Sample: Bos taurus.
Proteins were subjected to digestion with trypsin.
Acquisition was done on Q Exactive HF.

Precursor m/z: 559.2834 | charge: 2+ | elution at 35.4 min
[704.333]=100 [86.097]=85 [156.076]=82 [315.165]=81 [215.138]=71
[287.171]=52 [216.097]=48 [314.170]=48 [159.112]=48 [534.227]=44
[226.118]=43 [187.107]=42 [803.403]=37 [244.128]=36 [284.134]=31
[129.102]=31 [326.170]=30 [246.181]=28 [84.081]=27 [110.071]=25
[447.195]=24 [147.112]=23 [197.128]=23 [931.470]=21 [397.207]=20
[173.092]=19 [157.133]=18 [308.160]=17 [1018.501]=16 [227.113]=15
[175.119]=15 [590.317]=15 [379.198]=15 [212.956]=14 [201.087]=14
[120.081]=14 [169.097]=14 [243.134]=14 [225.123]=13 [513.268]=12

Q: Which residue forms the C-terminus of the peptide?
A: Residue: histidine (H).

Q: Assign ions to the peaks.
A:
y1 156.076
y2 227.113
y3 284.134
y4 447.195
y5 534.227
y7 704.333
y8 803.403
y11 1018.501
b2 187.107
b3 244.128
b4 315.165
b2-H2O 169.097
b3-H2O 226.118
a2 159.112
a4 287.171
int(SGA) 216.097
L/I immonium 86.097
H immonium 110.071

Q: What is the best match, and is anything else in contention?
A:
  VSGAVGLSYGAH - 99%

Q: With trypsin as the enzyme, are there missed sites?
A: Missed sites: 0.

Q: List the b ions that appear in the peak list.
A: b2, b3 and b4.

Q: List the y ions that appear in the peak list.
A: y1, y2, y3, y4, y5, y7, y8 and y11.